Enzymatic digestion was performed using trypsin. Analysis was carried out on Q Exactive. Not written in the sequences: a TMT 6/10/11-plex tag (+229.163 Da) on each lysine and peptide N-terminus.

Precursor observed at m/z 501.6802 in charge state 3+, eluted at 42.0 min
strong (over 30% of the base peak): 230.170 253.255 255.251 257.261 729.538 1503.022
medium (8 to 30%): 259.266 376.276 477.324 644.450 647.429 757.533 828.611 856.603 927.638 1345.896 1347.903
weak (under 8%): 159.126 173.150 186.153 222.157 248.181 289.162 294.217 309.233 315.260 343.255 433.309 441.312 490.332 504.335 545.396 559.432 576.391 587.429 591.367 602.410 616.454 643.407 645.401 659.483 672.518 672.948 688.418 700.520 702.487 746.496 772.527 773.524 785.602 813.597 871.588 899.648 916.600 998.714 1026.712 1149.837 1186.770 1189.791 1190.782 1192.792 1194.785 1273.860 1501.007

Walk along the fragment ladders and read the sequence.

The precursor appears at m/z 501.6802 with charge 3+; its neutral mass is 1502.019 Da.

y series, C-terminal end first, starting from the mass of water plus a proton (19.018):
y1 376.276: +357.258 = K(+229.16)
y2 477.324: +101.048 = T
y3 576.391: +99.067 = V
y4 647.429: +71.038 = A
y5 746.496: +99.067 = V
y7 916.600: +170.104 = possibly A + V, or G + L/I
Last y ion to whole peptide (MH+): 586.43 = K(+229.16) with the terminal +229.16

Stepping through the b ions from the N-terminus, beginning from a proton (1.007):
b1 587.429: +586.422 = K(+229.16) with the terminal +229.16
b2 644.450: +57.021 = G
b3 757.533: +113.083 = L/I
b4 856.603: +99.070 = V
b5 927.638: +71.035 = A
b6 1026.712: +99.074 = V
Last b -> MH+ - H2O (whole peptide): 458.30 = possibly K(+229.16) + T

The peptide that matches is KGLVAVTK, with a calculated mass of 1502.016 Da. The masses do not tell L from I, so that choice is not read from the ladders.

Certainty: 0.99
Peak labels: tag ion = 230.17, b1++ = 294.22, y1 = 376.28, y2 = 477.32, a1 = 559.43, y3 = 576.39, b1 = 587.43, a2 = 616.45, b2 = 644.45, y4 = 647.43, a3 = 729.54, y5 = 746.50, b3 = 757.53, a4 = 828.61, b4 = 856.60, a5 = 899.65, y7 = 916.60, b5 = 927.64, a6 = 998.71, b6 = 1026.71, precursor = 1503.02